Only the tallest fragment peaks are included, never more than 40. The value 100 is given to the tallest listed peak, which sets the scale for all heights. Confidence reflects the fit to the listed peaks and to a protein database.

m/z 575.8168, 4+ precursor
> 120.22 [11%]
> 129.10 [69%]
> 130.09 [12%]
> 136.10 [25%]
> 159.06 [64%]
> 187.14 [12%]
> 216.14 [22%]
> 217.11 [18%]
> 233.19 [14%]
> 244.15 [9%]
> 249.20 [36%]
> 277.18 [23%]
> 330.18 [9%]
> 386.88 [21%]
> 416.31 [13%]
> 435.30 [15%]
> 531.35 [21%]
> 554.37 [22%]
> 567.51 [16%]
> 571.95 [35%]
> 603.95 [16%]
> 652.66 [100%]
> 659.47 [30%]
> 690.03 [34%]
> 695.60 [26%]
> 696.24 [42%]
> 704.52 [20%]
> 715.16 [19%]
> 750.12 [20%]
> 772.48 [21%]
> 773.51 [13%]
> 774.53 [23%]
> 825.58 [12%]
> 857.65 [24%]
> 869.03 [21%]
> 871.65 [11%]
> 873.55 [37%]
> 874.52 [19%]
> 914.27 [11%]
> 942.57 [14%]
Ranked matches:
* SKEELSQAEKDLAVLQDKLR (almost certain)
Formula: C98H170N28O35 | Monoisotopic mass: 2299.2383 Da | Precursor mass error: -0.1 ppm | Intensity explained: 39% | Cleavages seen: 12 of 19 | Protein: Disabled homolog 2-interacting protein (Dab2ip, Q3UHC7) | Location: 1031-1050 | Species: Mus musculus | Order not shown by the fragments: S1-K2, S6-Q7, E9-L12, K18-R20
Peak assignments: 416.31 = y3, 531.35 = y4, 659.47 = y5, 330.18 = y5(2+), 772.48 = y6, 386.88 = y6(2+), 871.65 = y7, 942.57 = y8, 750.12 = y13(2+), 857.65 = y15(2+), 914.27 = y16(2+), 652.66 = y17(3+), 216.14 = b2, 873.55 = b8, 773.51 = y6 isotope, 874.52 = b8 isotope

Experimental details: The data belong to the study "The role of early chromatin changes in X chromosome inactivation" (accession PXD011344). Sample from Mus musculus. The sample: strain: TX1072 female embryonic stem cell line or derived clone; material: embryonic stem cell nuclear extract; extract: anti-FLAG immunoprecipitation, on-bead digest. Enzyme used for proteolysis: trypsin. Spectra were recorded on Orbitrap Fusion using HCD fragmentation. Fragments were measured at unit resolution, so match them within 0.5 m/z.